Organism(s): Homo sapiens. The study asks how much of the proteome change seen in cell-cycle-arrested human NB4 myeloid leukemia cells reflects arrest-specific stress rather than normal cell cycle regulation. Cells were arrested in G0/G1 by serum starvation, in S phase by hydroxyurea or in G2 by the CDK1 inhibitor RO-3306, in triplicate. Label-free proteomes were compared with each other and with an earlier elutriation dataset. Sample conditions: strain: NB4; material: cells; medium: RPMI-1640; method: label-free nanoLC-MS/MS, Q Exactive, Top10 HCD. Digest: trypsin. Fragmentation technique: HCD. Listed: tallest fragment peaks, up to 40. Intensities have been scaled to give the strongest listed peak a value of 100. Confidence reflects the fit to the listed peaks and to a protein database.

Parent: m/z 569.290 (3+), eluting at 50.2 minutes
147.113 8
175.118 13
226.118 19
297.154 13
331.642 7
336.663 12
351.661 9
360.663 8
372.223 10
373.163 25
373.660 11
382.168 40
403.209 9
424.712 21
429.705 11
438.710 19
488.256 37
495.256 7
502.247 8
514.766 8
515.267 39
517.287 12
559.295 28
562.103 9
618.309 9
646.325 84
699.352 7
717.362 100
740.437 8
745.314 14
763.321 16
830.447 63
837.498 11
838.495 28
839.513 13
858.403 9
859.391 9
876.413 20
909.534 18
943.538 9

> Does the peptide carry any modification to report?
Yes. What should be reported: carbamylation on the N-terminus and carbamidomethylation on C5.

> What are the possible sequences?
(carb)-HALHC(cam)TILASAGQQR
Conf.: firm, 99%
Also possible: none found

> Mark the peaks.
175.118 -> y1 +R | 488.256 -> y4 +GQQ | 559.295 -> y5 +A | 646.325 -> y6 +S | 717.362 -> y7 +A | 830.447 -> y8 +L | 943.538 -> y9 +I | 502.247 -> b4 | 331.642 -> b5(2+) +C(cam) | 763.321 -> b6 +T | 382.168 -> b6(2+) | 876.413 -> b7 +I | 438.710 -> b7(2+) | 495.256 -> b8(2+) +L | 699.352 -> y7-H2O | 745.314 -> b6-H2O | 373.163 -> b6-H2O(2+) | 858.403 -> b7-H2O | 429.705 -> b7-H2O(2+)

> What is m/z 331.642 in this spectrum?
The peak at m/z 331.642 comes from b5(2+), that is, the first 5 residues (HALHC), charge 2+.